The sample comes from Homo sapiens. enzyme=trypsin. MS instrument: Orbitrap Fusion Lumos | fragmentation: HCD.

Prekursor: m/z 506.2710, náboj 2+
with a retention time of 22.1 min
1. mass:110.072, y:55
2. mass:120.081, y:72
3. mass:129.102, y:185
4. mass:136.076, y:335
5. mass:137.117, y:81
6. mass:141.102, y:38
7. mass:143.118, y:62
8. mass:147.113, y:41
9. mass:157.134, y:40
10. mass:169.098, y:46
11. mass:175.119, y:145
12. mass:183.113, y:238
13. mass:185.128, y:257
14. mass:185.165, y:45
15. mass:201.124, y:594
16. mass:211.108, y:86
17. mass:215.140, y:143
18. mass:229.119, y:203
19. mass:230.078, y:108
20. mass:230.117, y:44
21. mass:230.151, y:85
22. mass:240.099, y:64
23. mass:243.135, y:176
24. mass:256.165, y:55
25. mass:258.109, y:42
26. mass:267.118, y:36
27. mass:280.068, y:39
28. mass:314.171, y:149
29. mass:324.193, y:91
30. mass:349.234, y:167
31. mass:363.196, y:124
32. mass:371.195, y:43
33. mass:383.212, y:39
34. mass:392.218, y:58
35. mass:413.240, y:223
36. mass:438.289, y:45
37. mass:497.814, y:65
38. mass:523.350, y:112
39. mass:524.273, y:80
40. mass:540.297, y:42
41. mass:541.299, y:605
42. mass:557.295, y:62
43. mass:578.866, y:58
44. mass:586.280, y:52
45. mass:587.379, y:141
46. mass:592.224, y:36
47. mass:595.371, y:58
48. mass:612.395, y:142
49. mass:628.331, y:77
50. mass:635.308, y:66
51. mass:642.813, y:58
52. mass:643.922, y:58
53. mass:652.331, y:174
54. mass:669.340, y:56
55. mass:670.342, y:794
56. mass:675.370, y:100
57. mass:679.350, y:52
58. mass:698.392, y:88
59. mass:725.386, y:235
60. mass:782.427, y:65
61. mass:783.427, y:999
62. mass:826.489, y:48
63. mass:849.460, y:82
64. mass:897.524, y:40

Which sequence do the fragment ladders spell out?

For precursor m/z 506.2710 and charge 2+: neutral mass 1010.527 Da.

In the y series, reading runs from the C-terminus and begins at water plus a proton (19.018):
y1 185.128: +166.110 = R(+10.01)
y2 314.171: +129.043 = E
y3 413.240: +99.069 = V
y4 541.299: +128.059 = Q
y5 670.342: +129.043 = E
y6 783.427: +113.085 = L/I
Going from the last y ion to the whole peptide (MH+): 228.11 = tentatively D + L/I, or E + V, or M + P, order unknown

Partial sequence: {228.11}LEQVER[Label:13C(6)15N(4)]. Each L may be isoleucine.

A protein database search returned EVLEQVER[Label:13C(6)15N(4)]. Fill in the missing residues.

228.11: EV, 228.111 by calculation
Peptide mass: 1010.527 Da (calculated).

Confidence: confident
Interpreted peaks: y6 (783.427) | y5 (670.342) | y4 (541.299) | a2 (201.124) | y1 (185.128) | y3 (413.240) | b2 (229.119) | int LE (243.135) | y5-H2O (652.331) | y2 (314.171) | int LE-CO (215.140) | b3-H2O (324.193) | b2-H2O (211.108) | y4-NH3 (524.273) | int EQ-H2O (240.099) | y6++ (392.218) | int LEQ (371.195) | int EQ (258.109) | y6-H2O++ (383.212)